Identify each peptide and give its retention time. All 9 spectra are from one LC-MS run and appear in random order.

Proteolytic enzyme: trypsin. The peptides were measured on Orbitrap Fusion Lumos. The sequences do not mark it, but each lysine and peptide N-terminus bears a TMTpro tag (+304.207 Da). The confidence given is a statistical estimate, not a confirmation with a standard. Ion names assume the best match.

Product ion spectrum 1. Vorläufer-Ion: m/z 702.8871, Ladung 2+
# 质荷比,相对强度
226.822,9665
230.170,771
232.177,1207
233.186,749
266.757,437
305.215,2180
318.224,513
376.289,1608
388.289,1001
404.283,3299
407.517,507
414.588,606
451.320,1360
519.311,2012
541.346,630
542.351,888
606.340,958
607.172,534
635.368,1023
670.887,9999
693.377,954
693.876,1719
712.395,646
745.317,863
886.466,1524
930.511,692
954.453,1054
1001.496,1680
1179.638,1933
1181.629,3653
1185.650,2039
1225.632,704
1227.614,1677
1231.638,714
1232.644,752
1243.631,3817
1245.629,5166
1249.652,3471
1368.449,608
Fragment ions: {"y1 +K": 451.320, "y3 +M(ox)N": 712.395, "y5 +SS": 886.466, "y6 +D": 1001.496, "b1 +V": 404.283, "b2 +D": 519.311, "b3 +S": 606.340, "b4 +S": 693.377, "b6 +M(ox)N": 954.453, "a1": 376.289, "prec-CH4SO++": 670.887, "prec-H2O++": 693.876, "whole tag": 305.215}
Interpretation: VDSSM(ox)NK
Reliability: 99%
Other candidates: none
RT (min): 43.5

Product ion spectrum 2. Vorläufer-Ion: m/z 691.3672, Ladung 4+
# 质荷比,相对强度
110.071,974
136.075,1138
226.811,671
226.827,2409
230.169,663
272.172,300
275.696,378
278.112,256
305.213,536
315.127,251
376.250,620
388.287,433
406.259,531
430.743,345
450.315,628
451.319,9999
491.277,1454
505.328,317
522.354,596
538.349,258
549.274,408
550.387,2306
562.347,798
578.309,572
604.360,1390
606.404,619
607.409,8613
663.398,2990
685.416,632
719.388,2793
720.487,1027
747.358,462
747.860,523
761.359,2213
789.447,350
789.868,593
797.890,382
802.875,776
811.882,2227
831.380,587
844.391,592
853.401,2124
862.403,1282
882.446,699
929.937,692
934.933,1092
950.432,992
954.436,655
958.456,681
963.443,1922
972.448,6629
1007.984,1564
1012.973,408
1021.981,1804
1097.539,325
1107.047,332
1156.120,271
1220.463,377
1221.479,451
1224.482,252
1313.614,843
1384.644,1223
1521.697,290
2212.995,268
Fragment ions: {"y1 +K": 451.319, "y2 +V": 550.387, "y2++": 275.696, "y3 +G": 607.409, "y4 +I": 720.487, "b1 +A": 376.250, "b2 +D": 491.277, "b3 +I": 604.360, "b4 +D": 719.388, "b5 +Y": 882.446, "b7 +NT": 1097.539, "b9 +SE": 1313.614, "b10 +A": 1384.644, "b11 +H": 1521.697, "b11++": 761.359, "b12++ +T": 811.882, "b13++ +T": 862.403, "b15++ +YG": 972.448, "b16++ +V": 1021.981, "b12-H2O++": 802.875, "b13-H2O++": 853.401, "b14-H2O++": 934.933, "b15-H2O++": 963.443, "b16-H2O++": 1012.973, "int YN": 278.112, "H immonium": 110.071, "Y immonium": 136.075, "whole tag": 305.213}
Interpretation: ADIDYNTSEAHTTYGVIGVK
Reliability: 99%
Other candidates: none
RT (min): 65.2

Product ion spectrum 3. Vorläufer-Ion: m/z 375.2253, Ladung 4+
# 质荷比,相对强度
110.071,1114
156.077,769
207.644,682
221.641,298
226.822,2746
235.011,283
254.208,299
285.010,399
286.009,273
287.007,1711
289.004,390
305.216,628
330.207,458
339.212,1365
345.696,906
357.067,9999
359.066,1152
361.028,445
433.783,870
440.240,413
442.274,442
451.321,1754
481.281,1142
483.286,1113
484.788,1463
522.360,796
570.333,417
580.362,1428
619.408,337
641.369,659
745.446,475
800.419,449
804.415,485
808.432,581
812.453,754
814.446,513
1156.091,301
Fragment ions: {"y1 +K": 451.321, "y2 +A": 522.360, "y3 +P": 619.408, "b1 +H": 442.274, "b1++": 221.641, "b2 +Q": 570.333, "b3 +A": 641.369, "b5++ +HT": 440.240, "H immonium": 110.071, "whole tag": 305.216}
Interpretation: HQAHTPAK
Reliability: 99%
Other candidates: none
RT (min): 24.5

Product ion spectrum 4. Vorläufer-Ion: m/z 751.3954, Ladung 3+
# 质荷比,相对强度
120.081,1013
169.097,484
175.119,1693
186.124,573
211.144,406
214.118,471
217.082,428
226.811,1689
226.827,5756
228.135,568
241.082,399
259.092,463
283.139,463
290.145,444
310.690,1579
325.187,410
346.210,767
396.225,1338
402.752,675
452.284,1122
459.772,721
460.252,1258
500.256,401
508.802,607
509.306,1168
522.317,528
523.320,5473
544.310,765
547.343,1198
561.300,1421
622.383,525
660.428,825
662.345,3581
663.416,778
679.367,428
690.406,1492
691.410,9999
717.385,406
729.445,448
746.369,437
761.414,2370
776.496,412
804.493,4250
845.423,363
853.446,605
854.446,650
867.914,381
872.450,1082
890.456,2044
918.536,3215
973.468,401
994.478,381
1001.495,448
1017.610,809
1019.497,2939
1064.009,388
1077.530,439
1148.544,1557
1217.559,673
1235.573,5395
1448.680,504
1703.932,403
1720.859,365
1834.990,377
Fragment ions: {"y1 +R": 175.119, "y2 +D": 290.145, "y4 +GL": 460.252, "y5 +T": 561.300, "y6 +T": 662.345, "y7 +V": 761.414, "y8 +E": 890.456, "y9 +E": 1019.497, "y10 +E": 1148.544, "y11 +S": 1235.573, "y13 +NV": 1448.680, "b1 +F": 452.284, "b2 +A": 523.320, "b4 +PA": 691.410, "b5 +L": 804.493, "b6 +N": 918.536, "b7 +V": 1017.610, "y8-H2O": 872.450, "y9-H2O": 1001.495, "y11-H2O": 1217.559, "a4": 663.416, "a5": 776.496, "int AP": 169.097, "int NV-CO": 186.124, "int NV": 214.118, "int SE": 217.082, "int LN": 228.135, "int EE-H2O": 241.082, "int EE": 259.092, "int PALN": 396.225, "F immonium": 120.081}
Interpretation: FAPALNVSEEEVTTGLDR
Reliability: 99%
Other candidates: none
RT (min): 80.0

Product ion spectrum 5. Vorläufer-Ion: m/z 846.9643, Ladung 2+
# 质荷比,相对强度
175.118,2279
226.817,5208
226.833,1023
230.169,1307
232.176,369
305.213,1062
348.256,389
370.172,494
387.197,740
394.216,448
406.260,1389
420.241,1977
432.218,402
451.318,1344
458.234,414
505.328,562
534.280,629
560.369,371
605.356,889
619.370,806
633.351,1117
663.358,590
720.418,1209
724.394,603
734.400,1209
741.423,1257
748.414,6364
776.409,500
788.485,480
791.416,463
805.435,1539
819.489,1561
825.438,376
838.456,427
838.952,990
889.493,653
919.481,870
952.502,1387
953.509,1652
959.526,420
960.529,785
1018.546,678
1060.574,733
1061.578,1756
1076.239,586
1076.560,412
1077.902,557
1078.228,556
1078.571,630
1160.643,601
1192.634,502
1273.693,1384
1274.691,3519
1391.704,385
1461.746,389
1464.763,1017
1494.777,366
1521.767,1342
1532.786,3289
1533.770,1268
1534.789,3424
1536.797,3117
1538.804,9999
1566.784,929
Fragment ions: {"y1 +R": 175.118, "y3 +QE": 432.218, "y6 +PLV": 741.423, "y8 +AF": 959.526, "y9 +T": 1060.574, "y11 +NV": 1273.693, "b1 +D": 420.241, "b2 +N": 534.280, "b3 +V": 633.351, "b4 +T": 734.400, "b5 +A": 805.435, "b6 +F": 952.502, "y6-NH3": 724.394, "a3": 605.356, "prec-NH3++": 838.456, "whole tag": 305.213, "b6 iso1": 953.509}
Interpretation: DNVTAFPLVQER
Reliability: 99%
Other candidates: none
RT (min): 69.3

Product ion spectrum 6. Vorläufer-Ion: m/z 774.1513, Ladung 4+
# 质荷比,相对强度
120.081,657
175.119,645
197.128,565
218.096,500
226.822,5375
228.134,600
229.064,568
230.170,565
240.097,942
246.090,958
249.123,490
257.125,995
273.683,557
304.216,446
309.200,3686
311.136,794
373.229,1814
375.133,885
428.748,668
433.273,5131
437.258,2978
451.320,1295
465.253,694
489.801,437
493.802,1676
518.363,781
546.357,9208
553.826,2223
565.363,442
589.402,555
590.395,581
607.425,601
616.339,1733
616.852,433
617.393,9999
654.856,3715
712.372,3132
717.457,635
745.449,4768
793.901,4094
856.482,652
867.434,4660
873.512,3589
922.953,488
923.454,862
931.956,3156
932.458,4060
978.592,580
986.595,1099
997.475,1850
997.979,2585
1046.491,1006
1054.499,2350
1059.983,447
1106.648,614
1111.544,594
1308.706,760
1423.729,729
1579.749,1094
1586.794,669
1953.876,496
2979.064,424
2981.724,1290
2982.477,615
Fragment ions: {"y1 +R": 175.119, "y2 +K": 607.425, "y2++": 304.216, "y5 +EIE": 978.592, "y5++": 489.801, "y6 +Q": 1106.648, "y6++": 553.826, "y8 +SD": 1308.706, "y8++": 654.856, "y9 +D": 1423.729, "y9++": 712.372, "y10 +Y": 1586.794, "y10++": 793.901, "y11++ +F": 867.434, "y12++ +E": 931.956, "y13++ +M": 997.475, "y14++ +N": 1054.499, "b1 +Q": 433.273, "b2 +L": 546.357, "b3 +A": 617.393, "b4 +Q": 745.449, "b5 +Q": 873.512, "b6 +L": 986.595, "y2-NH3": 590.395, "y12-H2O++": 922.953, "y12-NH3++": 923.454, "b5-NH3": 856.482, "a2": 518.363, "a3": 589.402, "a4": 717.457, "int NM-CO": 218.096, "int LN": 228.134, "int NM": 246.090, "int QQ": 257.125, "int NME": 375.133, "F immonium": 120.081, "y12++ iso1": 932.458, "y13++ iso1": 997.979}
Interpretation: QLAQQLNMEFYDSDQEIEKR
Reliability: 99%
Other candidates: none
RT (min): 76.7

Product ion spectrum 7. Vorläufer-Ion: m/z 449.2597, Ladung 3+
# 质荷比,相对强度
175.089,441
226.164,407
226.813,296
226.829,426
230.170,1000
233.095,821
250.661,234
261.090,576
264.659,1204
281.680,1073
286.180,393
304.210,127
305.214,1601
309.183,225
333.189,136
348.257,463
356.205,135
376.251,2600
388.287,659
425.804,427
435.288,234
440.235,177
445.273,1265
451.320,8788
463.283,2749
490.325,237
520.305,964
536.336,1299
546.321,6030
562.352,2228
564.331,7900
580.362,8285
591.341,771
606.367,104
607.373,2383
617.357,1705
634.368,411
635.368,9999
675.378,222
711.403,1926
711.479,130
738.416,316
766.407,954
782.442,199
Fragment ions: {"y1 +K": 451.320, "y1++": 226.164, "y2 +E": 580.362, "y3 +M": 711.403, "y3++": 356.205, "y4 +A": 782.442, "b1 +A": 376.251, "b2 +S": 463.283, "b3 +T": 564.331, "b4 +A": 635.368, "b5 +M": 766.407, "y2-H2O": 562.352, "y2-H2O++": 281.680, "b2-H2O": 445.273, "b3-H2O": 546.321, "b4-H2O": 617.357, "a1": 348.257, "a2": 435.288, "a3": 536.336, "a4": 607.373, "a5": 738.416, "int ME-CO": 233.095, "int ME": 261.090, "whole tag": 305.214}
Interpretation: ASTAMEK
Reliability: 99%
Other candidates: none
RT (min): 42.4

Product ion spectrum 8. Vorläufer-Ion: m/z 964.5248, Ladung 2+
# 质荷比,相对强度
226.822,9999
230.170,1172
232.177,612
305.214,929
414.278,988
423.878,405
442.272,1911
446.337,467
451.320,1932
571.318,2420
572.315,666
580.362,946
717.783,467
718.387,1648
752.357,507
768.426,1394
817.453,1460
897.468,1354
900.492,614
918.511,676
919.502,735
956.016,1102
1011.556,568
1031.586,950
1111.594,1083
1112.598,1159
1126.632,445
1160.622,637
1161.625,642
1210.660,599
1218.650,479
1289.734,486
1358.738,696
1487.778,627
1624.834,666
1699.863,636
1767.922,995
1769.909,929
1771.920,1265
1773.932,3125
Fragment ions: {"y1 +K": 451.320, "y2 +E": 580.362, "y4 +GM": 768.426, "y5 +E": 897.468, "y7 +TL": 1111.594, "y8 +V": 1210.660, "b1 +H": 442.272, "b2 +E": 571.318, "b3 +F": 718.387, "b4 +V": 817.453, "b5 +T": 918.511, "b6 +L": 1031.586, "b7 +E": 1160.622, "b5-H2O": 900.492, "a1": 414.278, "prec-NH3++": 956.016, "whole tag": 305.214, "y7 iso1": 1112.598, "b7 iso1": 1161.625}
Interpretation: HEFVTLEGMEK
Reliability: 99%
Other candidates: none
RT (min): 65.7

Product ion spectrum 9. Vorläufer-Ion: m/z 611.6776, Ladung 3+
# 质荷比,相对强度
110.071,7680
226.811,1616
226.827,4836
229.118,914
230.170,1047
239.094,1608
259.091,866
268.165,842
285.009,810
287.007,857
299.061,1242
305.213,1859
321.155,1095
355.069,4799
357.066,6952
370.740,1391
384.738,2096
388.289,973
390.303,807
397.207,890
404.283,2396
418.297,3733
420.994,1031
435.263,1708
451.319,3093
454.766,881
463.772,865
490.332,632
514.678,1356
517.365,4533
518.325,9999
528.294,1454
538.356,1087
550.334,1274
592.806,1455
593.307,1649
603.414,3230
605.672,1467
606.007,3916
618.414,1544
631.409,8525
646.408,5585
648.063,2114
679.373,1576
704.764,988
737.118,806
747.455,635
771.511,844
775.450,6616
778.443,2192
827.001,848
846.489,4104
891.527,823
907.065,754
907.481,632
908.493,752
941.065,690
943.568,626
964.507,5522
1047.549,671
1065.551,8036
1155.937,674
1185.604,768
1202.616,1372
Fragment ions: {"y4": 550.334, "y5 +E": 679.373, "y6 +V": 778.443, "y7 +E": 907.481, "y8 +G": 964.507, "y9 +T": 1065.551, "y10 +H": 1202.616, "b1 +V": 404.283, "b2 +N": 518.325, "b3 +I": 631.409, "b4++ +H": 384.738, "b5++ +T": 435.263, "b6++ +G": 463.772, "b7++ +E": 528.294, "y2-NH3": 321.155, "y9-H2O": 1047.549, "y10-H2O++": 592.806, "b6-H2O++": 454.766, "a2": 490.332, "a3": 603.414, "prec-H2O+++": 605.672, "prec-NH3+++": 606.007, "int EV": 229.118, "H immonium": 110.071, "whole tag": 305.213, "y10-H2O++ iso1": 593.307}
Interpretation: VNIHTGEVEVIYR
Reliability: 99%
Other candidates: none
RT (min): 60.7